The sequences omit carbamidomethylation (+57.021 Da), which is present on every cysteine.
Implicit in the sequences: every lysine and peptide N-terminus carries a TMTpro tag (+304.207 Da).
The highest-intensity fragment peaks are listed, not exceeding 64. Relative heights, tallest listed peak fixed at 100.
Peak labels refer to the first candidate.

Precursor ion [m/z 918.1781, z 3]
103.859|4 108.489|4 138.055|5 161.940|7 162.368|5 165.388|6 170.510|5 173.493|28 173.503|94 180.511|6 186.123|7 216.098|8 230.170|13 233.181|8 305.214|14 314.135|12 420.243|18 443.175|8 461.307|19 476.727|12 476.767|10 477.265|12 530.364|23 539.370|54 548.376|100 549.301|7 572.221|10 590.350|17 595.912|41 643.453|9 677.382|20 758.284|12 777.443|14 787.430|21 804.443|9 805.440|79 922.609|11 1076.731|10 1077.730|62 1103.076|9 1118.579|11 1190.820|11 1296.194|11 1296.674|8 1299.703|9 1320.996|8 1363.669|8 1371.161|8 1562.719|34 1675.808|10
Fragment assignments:
m/z 548.376: y2
m/z 1077.730: y4
m/z 539.370: y4(2+)
m/z 1190.820: y5
m/z 595.912: y5(2+)
m/z 420.243: b1
m/z 477.265: b2
m/z 590.350: b3
m/z 677.382: b4
m/z 805.440: b5
m/z 1118.579: b8
m/z 1562.719: b12
m/z 1675.808: b13
m/z 1103.076: b15(2+)
m/z 530.364: y2-H2O
m/z 787.430: b5-H2O
m/z 777.443: a5
m/z 216.098: internal SQ
m/z 314.135: internal PSE
m/z 572.221: internal PSEEE
m/z 643.453: internal IPK
m/z 305.214: tag ion
Candidates: {"N(deam)GLSQPSEEEADIPKPK": "99%"}
Theoretical neutral mass: 2751.5112 Da
Intensity explained: 63%
Bond coverage: 9 of 16
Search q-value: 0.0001
Source protein: Nucleolar RNA helicase 2 (Ddx21, Q9JIK5)
Measured neutral mass: 2751.512 Da

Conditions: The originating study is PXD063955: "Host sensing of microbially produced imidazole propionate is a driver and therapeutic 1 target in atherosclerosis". The sample was obtained from Mus musculus. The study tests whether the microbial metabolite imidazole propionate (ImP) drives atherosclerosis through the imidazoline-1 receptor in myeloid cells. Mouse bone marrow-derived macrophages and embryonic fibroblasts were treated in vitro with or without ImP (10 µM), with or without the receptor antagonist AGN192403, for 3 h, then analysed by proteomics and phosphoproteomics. Proteolytic enzyme: trypsin. Acquired on Orbitrap Fusion with HCD.